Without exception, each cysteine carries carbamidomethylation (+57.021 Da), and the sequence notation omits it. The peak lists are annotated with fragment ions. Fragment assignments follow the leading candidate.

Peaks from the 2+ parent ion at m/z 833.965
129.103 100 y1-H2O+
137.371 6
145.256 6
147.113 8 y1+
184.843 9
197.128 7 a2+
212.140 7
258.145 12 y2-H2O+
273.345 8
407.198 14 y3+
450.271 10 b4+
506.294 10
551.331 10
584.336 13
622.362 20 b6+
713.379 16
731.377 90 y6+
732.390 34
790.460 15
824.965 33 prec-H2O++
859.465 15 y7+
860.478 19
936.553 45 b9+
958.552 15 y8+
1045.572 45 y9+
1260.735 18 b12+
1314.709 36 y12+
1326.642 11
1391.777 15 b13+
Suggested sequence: [Gln->pyro-Glu]-QLKPTASVKPVQMEK (almost certain, 99%)
Modifications: cyclisation to pyroglutamate on the N-terminus | Chemical formula: C74H127N19O22S | Monoisotopic mass: 1665.9124 Da | Matched intensity: 74% | Precursor neutral mass: 1665.915 Da | Order taken from the database: Q1-K3, T5-A6, P10-Q12

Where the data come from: Source species: Homo sapiens. Cleaved with trypsin. Acquired with HCD fragmentation.